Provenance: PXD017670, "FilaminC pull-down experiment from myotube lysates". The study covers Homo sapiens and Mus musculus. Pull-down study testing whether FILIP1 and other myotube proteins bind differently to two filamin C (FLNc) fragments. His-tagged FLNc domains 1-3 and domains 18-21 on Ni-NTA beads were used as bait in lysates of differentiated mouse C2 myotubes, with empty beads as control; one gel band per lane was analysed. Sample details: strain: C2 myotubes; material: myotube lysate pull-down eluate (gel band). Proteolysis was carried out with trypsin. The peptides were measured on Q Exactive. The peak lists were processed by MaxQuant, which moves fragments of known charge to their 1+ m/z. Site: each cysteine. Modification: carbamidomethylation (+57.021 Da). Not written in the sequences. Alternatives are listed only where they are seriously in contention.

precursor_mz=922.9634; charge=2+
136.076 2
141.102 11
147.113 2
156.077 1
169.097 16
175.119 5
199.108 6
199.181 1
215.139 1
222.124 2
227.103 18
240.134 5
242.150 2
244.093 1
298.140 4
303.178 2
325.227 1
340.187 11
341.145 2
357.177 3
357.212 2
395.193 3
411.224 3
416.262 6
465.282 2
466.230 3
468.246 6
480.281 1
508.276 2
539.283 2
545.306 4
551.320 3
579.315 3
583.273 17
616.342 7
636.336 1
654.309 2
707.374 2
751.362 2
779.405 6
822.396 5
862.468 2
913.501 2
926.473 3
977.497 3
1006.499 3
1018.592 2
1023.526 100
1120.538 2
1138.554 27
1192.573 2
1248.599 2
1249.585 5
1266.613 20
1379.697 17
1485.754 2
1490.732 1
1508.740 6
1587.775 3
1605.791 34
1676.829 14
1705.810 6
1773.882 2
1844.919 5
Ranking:
  APAPELQDPFYAELQR | 0.99
Elemental formula: C84H125N21O26
Monoisotopic mass: 1843.9105 Da
Precursor mass error: +1.0 ppm
Share of listed intensity explained: 92%
From protein: Synaptopodin 2-like (Synpo2l, D3YU08)
Organism: Mus musculus
Measured neutral mass: 1843.912 Da
Stretches of unproven order: none
Identified fragments: [(1023.53, "y8"), (1605.79, "y13"), (1138.55, "y9"), (1266.61, "y10"), (227.10, "PE internal"), (1379.70, "y11"), (583.27, "PELQD internal"), (169.10, "b2"), (1676.83, "y14"), (340.19, "PEL internal"), (141.10, "a2"), (616.34, "y5"), (1508.74, "y12"), (468.25, "PELQ internal"), (779.41, "y6"), (199.11, "PE-CO internal"), (416.26, "y3"), (1249.59, "y10-NH3"), (240.13, "b3"), (822.40, "b8"), (1844.92, "parent"), (175.12, "y1"), (298.14, "APE internal"), (545.31, "y4"), (357.18, "LQD internal"), (551.32, "a6"), (926.47, "y7"), (395.19, "PAPE internal"), (1006.50, "y8-NH3"), (579.32, "b6"), (1587.78, "y13-H2O"), (411.22, "APEL internal"), (466.23, "b5"), (1120.54, "y9-H2O"), (222.12, "b3-H2O"), (341.15, "QDP internal"), (136.08, "imm Y"), (1773.88, "y15"), (508.28, "PAPEL internal"), (303.18, "y2"), (242.15, "LQ internal"), (707.37, "b7"), (1248.60, "y10-H2O"), (1490.73, "y12-H2O"), (244.09, "QD internal"), (636.34, "PAPELQ internal")]